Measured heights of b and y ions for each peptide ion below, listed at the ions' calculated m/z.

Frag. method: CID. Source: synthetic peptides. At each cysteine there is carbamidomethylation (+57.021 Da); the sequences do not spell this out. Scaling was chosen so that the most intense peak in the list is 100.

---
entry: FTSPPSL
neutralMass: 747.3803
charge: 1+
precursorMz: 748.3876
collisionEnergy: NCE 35
mass_to_charge: [316.1867, 413.2395, 433.2082, 500.2715, 530.2609, 617.2930]
RelativeIntensity: [11, 100, 2, 39, 2, 8]
ann: ["y3", "y4", "b4", "y5", "b5", "b6"]

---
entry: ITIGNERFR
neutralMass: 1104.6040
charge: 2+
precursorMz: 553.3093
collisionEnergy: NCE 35
mass_to_charge: [175.1190, 215.1390, 304.1692, 322.1874, 361.1906, 385.2445, 389.7014, 392.7192, 446.2434, 466.2534, 478.2885, 496.7672, 499.2875, 607.3311, 628.3301, 721.3740, 778.3954, 784.4312, 891.4796, 931.4996, 992.5272]
RelativeIntensity: [20, 14, 12, 27, 6, 4, 18, 6, 100, 4, 51, 67, 6, 8, 10, 8, 24, 22, 18, 39, 4]
ann: ["y1", "b2", "y4++", "y2", "y5++", "b4", "y6++", "b7++", "y7++", "b8++", "y3", "y8++", "b5", "y4", "b6", "y5", "y6", "b7", "y7", "b8", "y8"]

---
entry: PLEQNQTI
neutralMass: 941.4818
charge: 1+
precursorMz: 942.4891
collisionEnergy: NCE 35
mass_to_charge: [340.1867, 468.2453, 475.2511, 582.2882, 603.3097, 710.3468, 732.3522, 811.3945, 845.4363]
RelativeIntensity: [26, 70, 4, 31, 31, 91, 15, 100, 5]
ann: ["b3", "b4", "y4", "b5", "y5", "b6", "y6", "b7", "y7"]

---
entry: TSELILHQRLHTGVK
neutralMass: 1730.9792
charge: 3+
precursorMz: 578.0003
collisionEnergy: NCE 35
mass_to_charge: [189.0870, 303.2027, 318.1296, 404.2504, 405.7509, 431.2137, 461.7533, 469.7802, 538.3096, 539.8038, 541.3093, 544.2977, 594.8516, 596.3458, 651.3937, 654.3933, 657.3818, 664.8753, 707.9357, 715.3992, 743.9099, 772.4570, 793.4441, 794.4407, 810.4944, 815.9730, 938.5530]
RelativeIntensity: [4, 2, 5, 3, 2, 7, 2, 9, 29, 6, 4, 18, 44, 2, 55, 2, 1, 4, 60, 2, 6, 100, 25, 6, 2, 24, 1]
ann: ["b2", "y3", "b3", "y4", "y7++", "b4", "b8++", "y8++", "y9++", "b9++", "y5", "b5", "y10++", "b10++", "y11++", "y6", "b6", "b11++", "y12++", "b12++", "b13++", "y13++", "b14++", "b7", "y7", "y14++", "y8"]

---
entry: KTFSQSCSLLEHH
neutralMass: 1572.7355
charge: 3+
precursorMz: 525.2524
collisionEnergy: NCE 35
mass_to_charge: [156.0768, 230.1499, 268.1348, 293.1357, 296.6581, 324.6768, 340.1741, 368.1928, 377.2183, 420.1895, 422.1783, 448.2082, 463.7055, 464.2504, 491.7242, 535.2623, 555.7535, 576.7896, 592.3090, 599.2695, 648.3464, 672.8037, 679.3409, 709.8403, 723.3275, 735.3784, 839.3716, 895.4091, 926.4036, 982.4411, 1039.4877, 1197.5317, 1281.6144]
RelativeIntensity: [7, 2, 10, 11, 1, 10, 10, 14, 5, 2, 42, 11, 7, 9, 12, 89, 4, 6, 12, 15, 38, 32, 12, 33, 100, 51, 9, 10, 20, 7, 12, 1, 1]
ann: ["y1", "b2", "y4++", "y2", "b5++", "y5++", "b6++", "y6++", "b3", "b7++", "y3", "y7++", "b8++", "b4", "y8++", "y4", "y9++", "b10++", "b5", "y10++", "y5", "y11++", "b6", "b12++", "y12++", "y6", "b7", "y7", "b8", "y8", "b9", "y10", "b11"]

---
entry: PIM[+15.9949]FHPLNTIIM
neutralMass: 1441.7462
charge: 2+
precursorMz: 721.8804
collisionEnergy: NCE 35
mass_to_charge: [263.1424, 358.1795, 469.7600, 477.2741, 483.7469, 505.2479, 534.2708, 543.2943, 591.3171, 616.8120, 642.3068, 647.3549, 673.3540, 704.4011, 739.3596, 801.4539, 852.4437, 938.5128, 966.4866, 1067.5343, 1085.5812, 1180.6183, 1232.6166, 1293.7024]
RelativeIntensity: [11, 4, 2, 2, 7, 2, 36, 2, 98, 6, 22, 100, 24, 12, 3, 16, 11, 4, 8, 7, 3, 47, 3, 3]
ann: ["y2", "b3", "y8++", "y4", "b8++", "b4", "b9++", "y9++", "y5", "y10++", "b5", "b11++", "y11++", "y6", "b6", "y7", "b7", "y8", "b8", "b9", "y9", "b10", "y10", "b11"]

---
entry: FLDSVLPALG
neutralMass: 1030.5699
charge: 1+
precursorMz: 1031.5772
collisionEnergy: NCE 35
mass_to_charge: [357.2133, 376.1867, 470.2973, 562.2871, 656.3978, 675.3712, 771.4247, 772.4240, 843.4611, 884.5088, 956.5452]
RelativeIntensity: [11, 5, 13, 8, 16, 44, 9, 4, 28, 25, 100]
ann: ["y4", "b3", "y5", "b5", "y7", "b6", "y8", "b7", "b8", "y9", "b9"]

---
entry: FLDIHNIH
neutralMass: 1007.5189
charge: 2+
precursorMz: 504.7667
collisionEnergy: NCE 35
mass_to_charge: [156.0768, 261.1598, 269.1608, 317.1770, 374.6905, 376.1867, 383.2037, 427.2320, 431.2325, 489.2708, 520.2626, 626.3297, 633.3467, 740.3726, 748.3737, 853.4567, 861.4577]
RelativeIntensity: [14, 28, 4, 9, 58, 47, 21, 1, 25, 5, 46, 13, 29, 6, 100, 29, 3]
ann: ["y1", "b2", "y2", "y5++", "y6++", "b3", "y3", "b7++", "y7++", "b4", "y4", "b5", "y5", "b6", "y6", "b7", "y7"]

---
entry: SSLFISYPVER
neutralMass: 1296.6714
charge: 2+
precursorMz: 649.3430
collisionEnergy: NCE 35
mass_to_charge: [288.1554, 304.1616, 332.1767, 435.2238, 500.2827, 505.7689, 548.3079, 635.3399, 663.3461, 750.3781, 798.4033, 863.4622, 1010.5306, 1123.5670]
RelativeIntensity: [6, 2, 3, 20, 52, 4, 30, 18, 48, 100, 12, 46, 19, 3]
ann: ["b3", "y2", "y5++", "b4", "y4", "y8++", "b5", "b6", "y5", "y6", "b7", "y7", "y8", "b10"]

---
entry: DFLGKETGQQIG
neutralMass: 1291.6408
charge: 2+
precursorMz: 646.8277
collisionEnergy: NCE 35
mass_to_charge: [263.1026, 317.1819, 376.1867, 433.2082, 445.2405, 459.2380, 488.7404, 502.2620, 515.7800, 552.7697, 561.3031, 589.3142, 603.3097, 609.3117, 690.3457, 732.3522, 791.3934, 848.4149, 860.4472, 917.4687, 976.4734, 1030.5527, 1104.5320]
RelativeIntensity: [7, 3, 6, 2, 2, 2, 1, 5, 18, 42, 5, 2, 4, 100, 5, 2, 14, 4, 2, 14, 11, 3, 17]
ann: ["b2", "y3", "b3", "b4", "y4", "y9++", "b9++", "y5", "y10++", "b10++", "b5", "y11++", "y6", "b11++", "b6", "y7", "b7", "b8", "y8", "y9", "b9", "y10", "b10"]

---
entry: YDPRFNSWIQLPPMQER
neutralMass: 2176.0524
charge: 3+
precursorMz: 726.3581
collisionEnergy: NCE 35
mass_to_charge: [330.6603, 379.1867, 432.2201, 435.7287, 499.7580, 556.3000, 563.2606, 590.2827, 649.3397, 654.3120, 660.3134, 679.3198, 692.8557, 710.8541, 757.3661, 759.3804, 793.3628, 870.4502, 873.4271, 880.3948, 901.4620, 937.4564, 949.9883, 998.5088, 1001.9777, 1066.4741, 1111.5929, 1179.5582, 1307.6167, 1420.7008]
RelativeIntensity: [1, 19, 1, 3, 2, 3, 2, 8, 1, 25, 9, 2, 3, 100, 82, 6, 1, 11, 2, 1, 3, 1, 4, 8, 2, 3, 1, 3, 2, 8]
ann: ["y5++", "y6++", "y3", "y7++", "y8++", "y9++", "y4", "b9++", "y10++", "b10++", "y5", "b5", "y11++", "b11++", "y6", "b12++", "b6", "y7", "b14++", "b7", "y14++", "b15++", "y15++", "y8", "b16++", "b8", "y9", "b9", "b10", "b11"]

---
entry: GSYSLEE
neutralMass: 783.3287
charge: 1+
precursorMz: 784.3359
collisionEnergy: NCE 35
mass_to_charge: [277.1030, 390.1871, 395.1561, 477.2191, 508.2402, 637.2828, 640.2825]
RelativeIntensity: [4, 8, 5, 13, 52, 100, 19]
ann: ["y2", "y3", "b4", "y4", "b5", "b6", "y5"]